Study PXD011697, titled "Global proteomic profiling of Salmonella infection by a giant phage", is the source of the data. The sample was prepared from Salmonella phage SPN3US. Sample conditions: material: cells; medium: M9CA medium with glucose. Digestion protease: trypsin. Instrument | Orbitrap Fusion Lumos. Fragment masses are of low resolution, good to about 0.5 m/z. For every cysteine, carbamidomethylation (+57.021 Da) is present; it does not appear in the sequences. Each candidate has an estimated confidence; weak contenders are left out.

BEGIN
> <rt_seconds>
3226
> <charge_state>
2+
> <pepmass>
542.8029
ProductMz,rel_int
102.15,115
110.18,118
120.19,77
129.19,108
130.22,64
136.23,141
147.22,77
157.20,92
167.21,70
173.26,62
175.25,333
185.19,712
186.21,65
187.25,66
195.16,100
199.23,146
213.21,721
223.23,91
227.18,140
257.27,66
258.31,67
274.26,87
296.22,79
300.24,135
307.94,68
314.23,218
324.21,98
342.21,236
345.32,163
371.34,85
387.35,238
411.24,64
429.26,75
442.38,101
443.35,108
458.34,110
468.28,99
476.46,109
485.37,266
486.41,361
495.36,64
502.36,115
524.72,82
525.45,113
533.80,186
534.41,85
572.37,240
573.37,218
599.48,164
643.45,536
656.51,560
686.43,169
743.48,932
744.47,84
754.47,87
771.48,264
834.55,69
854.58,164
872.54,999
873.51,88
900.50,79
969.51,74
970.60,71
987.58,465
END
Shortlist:
- DPESGLVLVR (very strong, 99%)
Modified residues: none | Calculated monoisotopic mass: 1083.5924 Da | Mass error: -1.1 ppm | Explained intensity: 58% | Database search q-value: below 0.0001 | From protein: Putative virion structural protein 18 (SPN3US_0152, G5DEP5) | Position in protein: 283-292 | Taxon: Salmonella phage | Precursor neutral mass: 1083.591 Da | Residues the ladder does not order: none
Identified fragments: 157.20 is y1-18 | 175.25 is y1 | 185.19 is a2 | 195.16 is b2-18 | 213.21 is b2 | 257.27 is y2-17 | 274.26 is y2 | 314.23 is a3 | 324.21 is b3-18 | 342.21 is b3 | 387.35 is y3 | 411.24 is b4-18 | 429.26 is b4 | 468.28 is b5-18 | 485.37 is y9^2 | 486.41 is y4 | 533.80 is parent-18^2 | 599.48 is y5 | 656.51 is y6 | 743.48 is y7 | 744.47 is y7 M+1 | 854.58 is y8-18 | 872.54 is y8 | 873.51 is y8 M+1 | 969.51 is y9